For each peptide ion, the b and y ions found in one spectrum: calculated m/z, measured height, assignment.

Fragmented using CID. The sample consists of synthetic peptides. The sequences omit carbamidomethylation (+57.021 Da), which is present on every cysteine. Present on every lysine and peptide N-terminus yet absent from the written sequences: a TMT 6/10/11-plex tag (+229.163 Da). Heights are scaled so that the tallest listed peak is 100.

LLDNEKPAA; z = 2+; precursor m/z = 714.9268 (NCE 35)
258.145 2 y3
343.254 18 b1
456.338 12 b2
487.261 1 y7(2+)
543.803 2 y8(2+)
571.365 79 b3
586.358 100 b6(2+)
615.403 27 y4
634.884 8 b7(2+)
670.403 36 b8(2+)
685.408 7 b4
744.445 4 y5
814.451 25 b5
858.488 59 y6
973.515 15 y7
1086.599 19 y8
1171.709 5 b6

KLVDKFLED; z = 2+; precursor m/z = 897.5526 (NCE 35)
376.171 4 y3
457.807 2 b4(2+)
587.428 15 b1
636.436 11 b5(2+)
700.512 9 b2
709.971 36 b6(2+)
766.513 49 b7(2+)
799.581 9 b3
831.034 100 b8(2+)
880.498 63 y5
914.608 73 b4
995.525 7 y6
1094.593 5 y7
1207.677 11 y8
1418.934 1 b6

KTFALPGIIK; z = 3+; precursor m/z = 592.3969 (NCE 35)
301.726 1 y3(2+)
344.742 2 b2(2+)
376.276 27 y1
378.763 16 y5(2+)
418.276 14 b3(2+)
435.305 4 y6(2+)
453.794 45 b4(2+)
489.360 31 y2
510.336 100 b5(2+)
544.357 2 y8(2+)
558.863 5 b6(2+)
602.444 7 y3
643.915 12 b8(2+)
659.465 12 y4
700.458 8 b9(2+)
756.518 69 y5
869.602 5 y6
906.581 5 b4
940.639 2 y7
1019.665 20 b5

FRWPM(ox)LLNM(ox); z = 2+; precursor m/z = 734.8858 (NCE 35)
280.096 6 y2
377.239 8 b1
393.180 17 y3
408.740 2 b4(2+)
482.257 4 b5(2+)
506.264 47 y4
533.340 12 b2
538.799 6 b6(2+)
546.770 4 y8(2+)
595.341 32 b7(2+)
652.363 100 b8(2+)
653.300 52 y5
719.419 21 b3
750.352 4 y6
816.472 2 b4
936.432 4 y7
963.507 21 b5
1076.591 7 b6
1092.533 7 y8
1189.675 13 b7
1303.718 6 b8

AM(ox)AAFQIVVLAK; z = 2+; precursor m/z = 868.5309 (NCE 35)
301.207 18 b1
376.276 69 y1
447.313 83 y2
448.243 24 b2
500.342 2 y7(2+)
519.280 15 b3
560.397 93 y3
573.876 1 y8(2+)
590.317 39 b4
644.913 3 y10(2+)
659.465 86 y4
718.431 1 y11(2+)
737.385 30 b5
758.534 100 y5
871.618 22 y6
978.528 46 b7
999.676 50 y7
1077.596 47 b8
1146.745 64 y8
1176.665 52 b9
1217.782 30 y9
1288.819 23 y10
1289.749 46 b10
1360.786 20 b11
1435.854 8 y11

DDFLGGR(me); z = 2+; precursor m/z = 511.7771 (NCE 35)
189.135 12 y1
246.156 1 y2
303.178 4 y3
345.197 26 b1
416.262 4 y4
460.224 100 b2
563.330 95 y5
607.292 18 b3
678.357 26 y6
720.377 24 b4
777.398 24 b5
834.419 35 b6

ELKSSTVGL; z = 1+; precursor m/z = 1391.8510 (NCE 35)
472.297 3 b2
829.555 37 b3
916.587 16 b4
920.561 14 y7
1003.619 15 b5
1033.646 33 y8
1104.667 55 b6
1203.735 100 b7
1260.756 35 b8

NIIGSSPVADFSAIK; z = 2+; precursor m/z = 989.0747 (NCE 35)
344.213 39 b1
376.276 36 y1
457.297 60 b2
489.360 21 y2
490.784 5 y7(2+)
560.397 15 y3
570.381 60 b3
627.403 26 b4
647.429 18 y4
714.435 38 b5
794.497 100 y5
801.467 61 b6
898.520 1 b7
909.524 22 y6
997.588 17 b8
1068.625 14 b9
1079.630 4 y8
1176.683 86 y9
1183.652 70 b10
1263.715 29 y10
1330.720 9 b11
1350.747 18 y11
1407.768 73 y12
1417.752 8 b12
1488.790 13 b13
1520.852 38 y13
1601.874 25 b14
1633.936 9 y14